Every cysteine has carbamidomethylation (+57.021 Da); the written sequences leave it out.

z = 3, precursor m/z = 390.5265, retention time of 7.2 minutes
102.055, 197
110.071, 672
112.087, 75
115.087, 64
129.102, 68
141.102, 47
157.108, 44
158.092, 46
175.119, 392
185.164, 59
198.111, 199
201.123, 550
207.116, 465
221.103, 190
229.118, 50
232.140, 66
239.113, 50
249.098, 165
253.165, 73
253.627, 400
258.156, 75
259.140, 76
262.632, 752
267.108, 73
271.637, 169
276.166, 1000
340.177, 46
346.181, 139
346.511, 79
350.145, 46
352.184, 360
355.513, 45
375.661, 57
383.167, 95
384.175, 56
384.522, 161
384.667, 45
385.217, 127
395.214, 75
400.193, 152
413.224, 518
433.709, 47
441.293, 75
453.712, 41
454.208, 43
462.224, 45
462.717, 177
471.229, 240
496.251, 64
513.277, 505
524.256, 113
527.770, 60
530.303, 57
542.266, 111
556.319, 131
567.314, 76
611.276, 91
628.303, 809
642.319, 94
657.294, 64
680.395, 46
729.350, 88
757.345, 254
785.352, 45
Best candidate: DLRQDEHTR
ID confidence: 0.99
Modified residues: none
Molecular formula: C46H76N18O18
Theoretical neutral mass: 1168.5585 Da
Mass error: -0.7 ppm
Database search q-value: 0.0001
Protein: Rho-related GTP-binding protein RhoC (RHOC, P08134)
Position in protein: 120-128
Protein's organism: Homo sapiens
Residues whose order the peaks leave open: none
Peak identities: y1 at 175.119; y2 at 276.166; y3 at 413.224; y3 2+ at 207.116; y4 at 542.266; y4 2+ at 271.637; y5 at 657.294; y6 at 785.352; y7 2+ at 471.229; y8 2+ at 527.770; y8 3+ at 352.184; b2 at 229.118; b3 at 385.217; b4 at 513.277; b5 at 628.303; b6 at 757.345; y1-H2O at 157.108; y1-NH3 at 158.092; y2-H2O at 258.156; y2-NH3 at 259.140; y3-H2O at 395.214; y3-H2O 2+ at 198.111; y4-H2O at 524.256; y4-H2O 2+ at 262.632; y6-H2O 2+ at 384.175; y6-NH3 2+ at 384.667; y7-H2O 2+ at 462.224; y7-NH3 2+ at 462.717; b4-NH3 at 496.251; b5-NH3 at 611.276; a2 at 201.123; a6 at 729.350; p-H2O 3+ at 384.522; internal HT-H2O at 221.103; internal HT at 239.113; internal EH-H2O at 249.098; internal EH at 267.108; internal RQD at 400.193; immonium E at 102.055; immonium H at 110.071; immonium R-NH3 at 112.087

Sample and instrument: The material is from Homo sapiens. Conditions of this sample: material: right atrium biopsy; clinical group: mitral valve regurgitation; fraction: 2. Protease used: trypsin. The mass spectrometer used was Q Exactive, with HCD as the fragmentation method.